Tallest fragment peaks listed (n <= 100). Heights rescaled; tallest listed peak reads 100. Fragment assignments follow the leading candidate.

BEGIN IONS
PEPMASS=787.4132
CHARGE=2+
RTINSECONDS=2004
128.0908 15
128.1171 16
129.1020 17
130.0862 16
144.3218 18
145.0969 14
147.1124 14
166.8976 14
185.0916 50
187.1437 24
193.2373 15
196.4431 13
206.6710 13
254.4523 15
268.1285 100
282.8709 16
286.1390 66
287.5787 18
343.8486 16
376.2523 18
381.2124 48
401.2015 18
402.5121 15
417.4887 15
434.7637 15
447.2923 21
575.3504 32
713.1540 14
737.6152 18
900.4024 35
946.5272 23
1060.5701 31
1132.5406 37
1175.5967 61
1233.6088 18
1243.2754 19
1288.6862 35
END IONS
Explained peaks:
147.1124  y(1)+
376.2523  y(3)+
447.2923  y(4)+
575.3504  y(5)+
946.5272  y(9)+
1060.5701  y(10)+
1175.5967  y(11)+
1288.6862  y(12)+
185.0916  b(2)+
286.1390  b(3)+
900.4024  b(9)+
129.1020  y(1)-H2O+
130.0862  y(1)-NH3+
268.1285  b(3)-H2O+
381.2124  b(4)-H2O+
401.2015  internal ATID
Best candidate: [+42.0106]-AATIDNSNAVQATKK (prob. 99%)
PTMs: acetylation on the N-terminus; Calculated mass: 1572.8107 Da; Precursor mass error: +0.7 ppm; Order taken from the database: A1-A2, S7-A9, T13-K14

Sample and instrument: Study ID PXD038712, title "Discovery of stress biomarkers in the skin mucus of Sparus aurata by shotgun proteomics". The sample originates from Sparus aurata. Conditions of this sample: material: skin mucus; treatment: hypoxia. Proteins were proteolysed with trypsin. Acquisition was done on Q Exactive.